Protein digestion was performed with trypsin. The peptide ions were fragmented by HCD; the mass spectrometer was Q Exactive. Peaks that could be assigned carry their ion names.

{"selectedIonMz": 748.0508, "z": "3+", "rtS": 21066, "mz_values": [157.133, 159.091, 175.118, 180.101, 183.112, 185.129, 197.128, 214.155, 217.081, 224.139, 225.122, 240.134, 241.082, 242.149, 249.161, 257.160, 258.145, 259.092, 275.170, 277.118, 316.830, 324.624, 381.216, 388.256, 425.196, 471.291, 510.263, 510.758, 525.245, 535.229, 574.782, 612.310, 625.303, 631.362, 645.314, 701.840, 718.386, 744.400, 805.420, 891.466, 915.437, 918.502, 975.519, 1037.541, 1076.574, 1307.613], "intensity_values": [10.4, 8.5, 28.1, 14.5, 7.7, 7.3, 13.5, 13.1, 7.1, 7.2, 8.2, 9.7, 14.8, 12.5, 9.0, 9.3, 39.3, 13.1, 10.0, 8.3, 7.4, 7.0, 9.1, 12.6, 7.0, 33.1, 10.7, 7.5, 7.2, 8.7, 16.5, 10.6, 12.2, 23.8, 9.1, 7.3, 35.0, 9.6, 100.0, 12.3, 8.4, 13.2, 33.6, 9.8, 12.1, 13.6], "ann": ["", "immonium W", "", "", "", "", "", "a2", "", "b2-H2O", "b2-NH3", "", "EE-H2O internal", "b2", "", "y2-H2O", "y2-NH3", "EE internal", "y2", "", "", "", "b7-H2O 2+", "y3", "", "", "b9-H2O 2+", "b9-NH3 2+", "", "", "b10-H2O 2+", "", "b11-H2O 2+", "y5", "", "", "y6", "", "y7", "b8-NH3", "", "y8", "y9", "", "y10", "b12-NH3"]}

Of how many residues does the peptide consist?
It contains 20 residues.

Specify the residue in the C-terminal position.
Residue: lysine (K).

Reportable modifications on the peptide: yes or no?
The answer is no.

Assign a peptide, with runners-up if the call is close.
QLVSHTLEEETGISSGWIQK (99%)

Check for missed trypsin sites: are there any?
It has none.

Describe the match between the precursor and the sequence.
Against the calculated m/z of 748.0499, the error is +1.3 ppm.

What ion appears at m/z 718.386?
m/z 718.386 represents y6, namely the last 6 residues (SGWIQK), charge 1+.

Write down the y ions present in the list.
y2, y3, y5, y6, y7, y8, y9 and y10.